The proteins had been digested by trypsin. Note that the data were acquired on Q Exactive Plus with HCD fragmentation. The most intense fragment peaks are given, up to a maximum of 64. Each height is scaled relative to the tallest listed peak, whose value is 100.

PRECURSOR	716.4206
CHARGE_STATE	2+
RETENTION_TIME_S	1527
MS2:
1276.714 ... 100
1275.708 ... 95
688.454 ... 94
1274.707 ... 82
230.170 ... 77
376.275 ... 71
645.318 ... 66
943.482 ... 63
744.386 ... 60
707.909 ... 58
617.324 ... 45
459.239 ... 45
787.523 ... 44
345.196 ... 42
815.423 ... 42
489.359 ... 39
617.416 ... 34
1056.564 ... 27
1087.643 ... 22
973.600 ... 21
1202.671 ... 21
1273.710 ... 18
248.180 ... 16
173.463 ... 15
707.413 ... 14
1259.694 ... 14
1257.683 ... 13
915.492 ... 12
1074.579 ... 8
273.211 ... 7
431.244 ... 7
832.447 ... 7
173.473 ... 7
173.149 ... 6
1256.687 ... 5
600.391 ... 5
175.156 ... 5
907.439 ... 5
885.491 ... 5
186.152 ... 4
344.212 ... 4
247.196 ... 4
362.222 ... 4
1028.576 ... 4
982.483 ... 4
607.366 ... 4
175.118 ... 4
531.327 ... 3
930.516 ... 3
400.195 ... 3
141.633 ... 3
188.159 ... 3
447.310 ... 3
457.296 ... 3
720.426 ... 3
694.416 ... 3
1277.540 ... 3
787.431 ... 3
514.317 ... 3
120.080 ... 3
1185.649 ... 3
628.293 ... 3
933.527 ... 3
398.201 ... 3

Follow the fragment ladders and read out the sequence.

The precursor appears at m/z 716.4206 with charge 2+; its neutral mass is 1430.827 Da.

y series, read from the C-terminus, beginning at water plus a proton (19.018):
y1 376.275: +357.257 = K(+229.16)
y2 489.359: +113.084 = L/I
y3 617.416: +128.057 = Q
y4 688.454: +71.038 = A
y5 787.523: +99.069 = V
y6 973.600: +186.077 = W
y7 1087.643: +114.043 = N
Mass difference, last y ion to MH+: 344.19 = D with the terminal +229.16

Series: b; read from: N-terminus; start: a proton (1.007):
b1 345.196: +344.189 = D with the terminal +229.16
b2 459.239: +114.043 = N
b3 645.318: +186.079 = W
b4 744.386: +99.068 = V
b5 815.423: +71.037 = A
b6 943.482: +128.059 = Q
b7 1056.564: +113.082 = L/I
(MH+ - H2O) less the final b ion: 357.26 = K(+229.16)

Peptide matched to the spectrum: (tmt)-DNWVAQLK(tmt), computed mass 1430.829 Da. The steps do not tell L from I, so the letters chosen there are not shown by the ladders.

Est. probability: 99%
Explained peaks: y4 688.45 | whole tag 230.17 | y1 376.28 | b3 645.32 | b6 943.48 | b4 744.39 | parent-NH3++ 707.91 | a3 617.32 | b2 459.24 | y5 787.52 | b1 345.20 | b5 815.42 | y2 489.36 | y3 617.42 | b7 1056.56 | y7 1087.64 | y6 973.60 | parent-H2O++ 707.41 | a6 915.49 | a2 431.24 | y3-NH3 600.39 | a7 1028.58 | NWV internal 400.20 | a5 787.43 | b3-NH3 628.29